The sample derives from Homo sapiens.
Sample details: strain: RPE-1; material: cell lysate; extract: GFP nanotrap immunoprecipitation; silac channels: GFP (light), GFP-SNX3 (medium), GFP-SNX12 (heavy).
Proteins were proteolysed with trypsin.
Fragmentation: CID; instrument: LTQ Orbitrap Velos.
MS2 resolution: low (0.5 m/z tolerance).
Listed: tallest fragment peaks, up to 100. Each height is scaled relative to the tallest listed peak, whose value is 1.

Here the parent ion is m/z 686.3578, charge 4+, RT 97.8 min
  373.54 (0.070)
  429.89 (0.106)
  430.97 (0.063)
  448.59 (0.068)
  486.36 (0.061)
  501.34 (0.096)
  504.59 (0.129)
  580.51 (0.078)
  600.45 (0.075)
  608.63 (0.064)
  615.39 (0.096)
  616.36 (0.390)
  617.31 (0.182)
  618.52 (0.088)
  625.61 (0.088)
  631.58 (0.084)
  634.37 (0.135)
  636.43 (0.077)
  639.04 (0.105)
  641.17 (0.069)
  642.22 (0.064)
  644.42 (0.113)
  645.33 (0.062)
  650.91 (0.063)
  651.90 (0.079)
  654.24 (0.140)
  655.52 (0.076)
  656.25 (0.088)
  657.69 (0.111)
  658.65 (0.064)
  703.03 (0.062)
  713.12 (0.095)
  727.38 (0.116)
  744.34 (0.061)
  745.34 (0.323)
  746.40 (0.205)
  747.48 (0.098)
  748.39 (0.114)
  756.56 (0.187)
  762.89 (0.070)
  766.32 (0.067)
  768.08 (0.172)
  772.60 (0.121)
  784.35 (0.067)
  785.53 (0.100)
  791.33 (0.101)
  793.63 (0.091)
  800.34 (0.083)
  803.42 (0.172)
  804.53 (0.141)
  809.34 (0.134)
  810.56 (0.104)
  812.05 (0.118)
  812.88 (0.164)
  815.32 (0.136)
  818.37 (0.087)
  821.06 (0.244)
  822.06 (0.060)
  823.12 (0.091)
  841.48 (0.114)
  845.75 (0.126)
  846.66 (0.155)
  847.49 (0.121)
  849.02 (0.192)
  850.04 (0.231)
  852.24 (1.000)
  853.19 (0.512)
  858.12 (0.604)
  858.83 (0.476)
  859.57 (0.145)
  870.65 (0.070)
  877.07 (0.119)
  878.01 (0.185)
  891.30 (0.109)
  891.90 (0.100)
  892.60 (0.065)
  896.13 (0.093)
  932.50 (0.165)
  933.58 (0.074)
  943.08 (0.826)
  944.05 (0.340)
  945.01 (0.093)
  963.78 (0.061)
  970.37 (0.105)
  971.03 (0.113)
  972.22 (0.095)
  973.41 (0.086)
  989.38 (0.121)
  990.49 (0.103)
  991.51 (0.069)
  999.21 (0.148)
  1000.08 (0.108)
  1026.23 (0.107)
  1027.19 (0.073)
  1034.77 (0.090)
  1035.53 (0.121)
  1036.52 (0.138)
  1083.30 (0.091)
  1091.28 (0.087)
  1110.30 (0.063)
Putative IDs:
1. AVEEK[+4.0251]IEWLESHQDADIEDFK[+4.0251]AK[+4.0251]: very strong
PTMs: a SILAC label on K5, a SILAC label on K21 and a SILAC label on K23; Molecular formula: C121H172[2H]12N30O42; Theoretical neutral mass: 2741.3938 Da; Mass error: +3.0 ppm; Share of listed intensity explained: 22%; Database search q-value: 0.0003; Order taken from the database: A1-E7, Q13-D14, A15-D16, F20-K23
Annotated peaks: 943.08 b16^2 | 616.36 y5 | 745.34 y6 | 821.06 y14^2 | 850.04 b14^2 | 756.56 y13^2 | 617.31 y5 isotope | 803.42 b7 | 989.38 b8 | 644.42 y11^2 | 970.37 y16^2 | 501.34 y4 | 713.12 y12^2